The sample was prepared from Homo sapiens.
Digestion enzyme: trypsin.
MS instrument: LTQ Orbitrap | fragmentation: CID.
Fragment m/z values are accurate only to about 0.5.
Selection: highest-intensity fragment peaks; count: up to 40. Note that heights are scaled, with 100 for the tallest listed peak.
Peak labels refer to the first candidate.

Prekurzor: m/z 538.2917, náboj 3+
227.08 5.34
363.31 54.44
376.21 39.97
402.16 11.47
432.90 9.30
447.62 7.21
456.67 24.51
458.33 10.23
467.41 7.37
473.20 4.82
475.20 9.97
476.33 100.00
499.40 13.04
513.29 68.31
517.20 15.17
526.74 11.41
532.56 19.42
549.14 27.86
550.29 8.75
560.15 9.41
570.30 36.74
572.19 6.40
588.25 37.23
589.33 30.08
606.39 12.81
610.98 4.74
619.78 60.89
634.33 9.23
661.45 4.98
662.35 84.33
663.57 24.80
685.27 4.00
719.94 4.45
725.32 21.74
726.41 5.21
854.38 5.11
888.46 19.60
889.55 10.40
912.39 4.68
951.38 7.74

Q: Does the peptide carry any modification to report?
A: Yes, a TMT 6/10/11-plex tag on the N-terminus.

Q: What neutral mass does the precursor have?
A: The neutral mass is 1611.853 Da, from (m/z − 1.00728) × 3.

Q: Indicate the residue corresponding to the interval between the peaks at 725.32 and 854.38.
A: A gap of 129.06 fits glutamate (E), residue mass 129.04.

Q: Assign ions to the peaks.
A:
ion	m/z
y_6++	363.31
y_3+	402.16
y_8-H2O++	467.41
b_2-NH3+	475.20
y_8++	476.33
b_7++	513.29
y_4+	517.20
b_3+ or b_8++	549.14
y_5+	588.25
b_9++	606.39
a_4+ or y_11-NH3++	634.33
b_4+	662.35
b_11++	719.94
y_6+	725.32
y_6+ isotope	726.41
y_7+	854.38
b_6+	888.46
b_6+ isotope	889.55
y_8+	951.38

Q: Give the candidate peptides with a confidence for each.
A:
1. (tmt)-VYGIPEHADNLR (0.99)

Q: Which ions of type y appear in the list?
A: y3, y4, y5, y6, y7 and y8.

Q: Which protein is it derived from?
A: Neutral alpha-glucosidase AB (GANAB, Q14697), residues 256 to 267.

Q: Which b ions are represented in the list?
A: b4, b6, b7, b9 and b11.

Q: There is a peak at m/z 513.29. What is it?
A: The ion at m/z 513.29 is b_7++, corresponding to the first 7 residues (VYGIPEH), charge 2+.